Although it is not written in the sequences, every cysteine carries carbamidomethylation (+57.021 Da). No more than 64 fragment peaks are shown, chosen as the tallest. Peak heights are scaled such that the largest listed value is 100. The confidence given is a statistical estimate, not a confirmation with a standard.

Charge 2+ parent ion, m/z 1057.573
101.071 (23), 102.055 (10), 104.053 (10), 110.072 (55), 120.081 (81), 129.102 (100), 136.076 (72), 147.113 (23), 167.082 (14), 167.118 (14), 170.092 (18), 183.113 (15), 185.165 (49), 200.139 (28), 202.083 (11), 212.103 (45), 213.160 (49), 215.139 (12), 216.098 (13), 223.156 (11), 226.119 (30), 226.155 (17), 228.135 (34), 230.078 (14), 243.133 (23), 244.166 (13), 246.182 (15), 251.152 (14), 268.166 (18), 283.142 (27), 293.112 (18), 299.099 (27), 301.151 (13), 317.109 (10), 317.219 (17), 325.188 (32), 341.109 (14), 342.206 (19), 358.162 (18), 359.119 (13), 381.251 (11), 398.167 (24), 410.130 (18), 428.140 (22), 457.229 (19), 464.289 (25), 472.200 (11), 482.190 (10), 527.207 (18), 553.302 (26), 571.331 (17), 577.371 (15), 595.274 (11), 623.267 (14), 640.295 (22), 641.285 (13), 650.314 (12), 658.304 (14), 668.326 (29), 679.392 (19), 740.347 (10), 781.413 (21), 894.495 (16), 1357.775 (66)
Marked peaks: y1 147.113, y2 246.182, y3 317.219, y4 464.289, y5 577.371, y11 1357.775, y11²⁺ 679.392, b2 213.160, b3 342.206, b4 457.229, b6 658.304, y1-H2O 129.102, b6-H2O 640.295, b7-NH3 740.347, a2 185.165, NSV-H2O internal 283.142, DNS-H2O internal 299.099, NSV internal 301.151, DNS internal 317.109, VPQ internal 325.188, EDN-H2O internal 341.109, LED internal 358.162, EDN internal 359.119, PQVK[Succinyl] internal 553.302, PQVK[Succinyl]D internal 668.326, PQVK[Succinyl]DI internal 781.413, Q immonium 101.071, E immonium 102.055, F immonium 120.081
Shortlist:
1. VLEDNSVPQVK[Succinyl]DIIFAVK: 99%
Modifications: succinylation on K11; Elemental formula: C96H156N22O31; Protein's organism: Mus musculus; Neutral mass: 2113.131 Da; Residues whose order the peaks leave open: V1-L2, N5-S6, P8-I13

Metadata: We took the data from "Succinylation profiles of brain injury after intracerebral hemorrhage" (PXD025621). This sample is of Mus musculus origin. Brain tissue lysed in urea buffer with nicotinamide and trichostatin A, trypsin-digested, succinyllysine peptides enriched with antibody beads, C18 ZipTip desalting; EASY-nLC 1200 reverse-phase gradient, Q Exactive HF(-X) data-dependent HCD, label-free quantification. Conditions of this sample: strain: C57BL/6; material: brain tissue; treatment: sham (saline injection); time: 3 days after surgery; extract: succinyllysine-enriched peptides. The sample was digested using trypsin. Instrument and fragmentation method: Q Exactive HF, HCD.